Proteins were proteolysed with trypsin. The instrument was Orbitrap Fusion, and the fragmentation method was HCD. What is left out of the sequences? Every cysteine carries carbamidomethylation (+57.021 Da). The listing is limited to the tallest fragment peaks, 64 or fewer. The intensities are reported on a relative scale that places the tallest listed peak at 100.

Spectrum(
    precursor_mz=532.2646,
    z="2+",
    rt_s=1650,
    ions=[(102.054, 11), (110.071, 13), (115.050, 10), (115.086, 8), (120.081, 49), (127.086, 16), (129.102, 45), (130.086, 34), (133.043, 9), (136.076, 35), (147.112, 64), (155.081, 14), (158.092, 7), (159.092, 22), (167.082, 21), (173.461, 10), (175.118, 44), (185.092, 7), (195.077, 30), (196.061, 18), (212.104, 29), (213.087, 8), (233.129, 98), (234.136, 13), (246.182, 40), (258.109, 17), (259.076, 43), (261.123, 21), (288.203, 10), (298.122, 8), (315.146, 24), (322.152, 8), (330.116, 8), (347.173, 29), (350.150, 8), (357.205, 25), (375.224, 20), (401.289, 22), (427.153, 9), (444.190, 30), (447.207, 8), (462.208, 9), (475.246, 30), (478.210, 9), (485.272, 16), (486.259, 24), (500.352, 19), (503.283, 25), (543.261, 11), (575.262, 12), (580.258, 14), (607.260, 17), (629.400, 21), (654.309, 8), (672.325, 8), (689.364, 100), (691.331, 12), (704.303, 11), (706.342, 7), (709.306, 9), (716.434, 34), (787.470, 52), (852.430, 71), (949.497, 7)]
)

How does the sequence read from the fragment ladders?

The precursor at m/z 532.2646 with charge 2+ has a neutral mass of 1062.515 Da.

y series, read from the C-terminus, starting from water plus a proton (19.018):
y1 147.112: +128.094 = K
y2 246.182: +99.070 = V
y3 375.224: +129.042 = E
y4 503.283: +128.059 = Q
y5 689.364: +186.081 = W
y6 852.430: +163.066 = Y
Intact peptide (MH+) less the final y ion: 211.09 = a gap that fits N + P (order open)

We read the b series from the N-terminus, starting from a proton (1.007):
b 115.050: +114.043 = possibly N, or G + G
b 212.104: +97.054 = P

Partial sequence: [114.043]PYWQEVK.

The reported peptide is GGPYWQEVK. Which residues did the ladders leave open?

114.043: GG, 114.043 by calculation
Its calculated mass is 1062.513 Da, and the precursor gives 1062.515.

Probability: 99%
Labelled peaks: y1 147.11 | y2 246.18 | y3 375.22 | y4 503.28 | y5 689.36 | y6 852.43 | y7²⁺ 475.25 | b2 115.05 | b3 212.10 | y1-H2O 129.10 | y1-NH3 130.09 | y4-H2O 485.27 | y4-NH3 486.26 | int. WQE 444.19 | int. PYW 447.21 | int. YWQ 478.21 | int. PYWQ 575.26 | int. PYWQE 704.30 | imm. E 102.05 | imm. Y 136.08 | imm. W 159.09